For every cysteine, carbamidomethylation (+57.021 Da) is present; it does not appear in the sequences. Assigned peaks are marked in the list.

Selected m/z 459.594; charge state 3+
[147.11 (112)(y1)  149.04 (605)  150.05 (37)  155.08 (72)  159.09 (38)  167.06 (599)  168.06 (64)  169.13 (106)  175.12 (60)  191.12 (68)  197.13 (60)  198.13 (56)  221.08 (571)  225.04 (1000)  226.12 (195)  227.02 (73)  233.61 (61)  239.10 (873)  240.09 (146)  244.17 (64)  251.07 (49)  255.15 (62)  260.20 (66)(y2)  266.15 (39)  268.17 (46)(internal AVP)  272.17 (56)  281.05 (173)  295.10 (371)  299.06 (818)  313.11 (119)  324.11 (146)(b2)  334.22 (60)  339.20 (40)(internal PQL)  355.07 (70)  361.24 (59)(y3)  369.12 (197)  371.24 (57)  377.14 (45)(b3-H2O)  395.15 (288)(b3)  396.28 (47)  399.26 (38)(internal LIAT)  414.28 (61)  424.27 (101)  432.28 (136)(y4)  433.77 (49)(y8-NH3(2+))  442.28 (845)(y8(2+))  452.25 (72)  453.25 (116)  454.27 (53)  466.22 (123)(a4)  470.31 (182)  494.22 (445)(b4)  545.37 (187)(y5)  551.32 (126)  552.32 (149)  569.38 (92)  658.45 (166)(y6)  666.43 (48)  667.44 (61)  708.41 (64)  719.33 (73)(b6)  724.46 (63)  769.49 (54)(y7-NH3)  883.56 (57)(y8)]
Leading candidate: (+26.02)-HCAVPQLIATLK
Conf.: fairly high
PTMs: an acetaldehyde adduct on the N-terminus | Matched intensity: 27% | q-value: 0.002 | Protein match: Platelet factor 4 (Pf4, Q9Z126) | Taxon: Mus musculus | Observed mass: 1375.760 Da

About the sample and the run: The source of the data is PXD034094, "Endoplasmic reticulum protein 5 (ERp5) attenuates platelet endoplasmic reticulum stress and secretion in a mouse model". The sample material stems from Mus musculus. Recorded for this sample: genotype: wild type; material: platelet releasate; treatment: thrombin 0.5 U/ml; time: 5 min; sex: male. The peptides result from digestion with trypsin. The spectra come from Q Exactive HF, and fragmentation was by HCD.